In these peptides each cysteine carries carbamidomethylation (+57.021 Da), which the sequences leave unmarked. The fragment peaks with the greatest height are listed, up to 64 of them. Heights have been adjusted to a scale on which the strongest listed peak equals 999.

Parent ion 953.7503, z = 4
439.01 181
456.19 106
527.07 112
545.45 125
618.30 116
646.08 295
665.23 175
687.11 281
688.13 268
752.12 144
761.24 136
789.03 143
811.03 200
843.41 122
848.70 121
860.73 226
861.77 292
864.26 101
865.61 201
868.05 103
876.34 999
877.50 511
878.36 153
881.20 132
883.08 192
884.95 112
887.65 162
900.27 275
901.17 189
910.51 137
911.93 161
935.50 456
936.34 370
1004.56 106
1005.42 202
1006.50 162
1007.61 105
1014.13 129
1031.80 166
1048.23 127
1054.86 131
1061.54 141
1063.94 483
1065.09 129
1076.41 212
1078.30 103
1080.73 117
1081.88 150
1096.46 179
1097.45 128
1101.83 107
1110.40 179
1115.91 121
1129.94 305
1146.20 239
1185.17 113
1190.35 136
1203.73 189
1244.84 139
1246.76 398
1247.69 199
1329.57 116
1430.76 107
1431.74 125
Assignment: NLVSIIFCEAVAIYGIIMAIVISNMAEPFSATEPK - 0.90
Modifications: only the fixed ones
Calculated monoisotopic mass: 3810.9650 Da
Precursor error: +1.9 ppm
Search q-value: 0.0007
Source protein: V-type proton ATPase 21 kDa proteolipid subunit c'' (Atp6v0b, Q91V37)
Identified fragments: y4-H2O 456.19, y7-H2O or y14++ 761.24, y15++ 811.03, y8 876.34, y8 isotope 877.50, b18++ 1004.56, y9 1005.42, y9 isotope 1006.50, y10 or b9 1076.41, b20++ 1096.46, b21++ 1146.20, b13 1430.76

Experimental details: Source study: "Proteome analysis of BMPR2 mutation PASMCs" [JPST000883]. The sample derives from Mus musculus. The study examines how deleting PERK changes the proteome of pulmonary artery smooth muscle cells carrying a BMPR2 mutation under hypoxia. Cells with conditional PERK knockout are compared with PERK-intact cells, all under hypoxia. enzyme=trypsin. The instrument was Orbitrap Fusion ETD. Expect fragment mass errors of up to 0.5 m/z.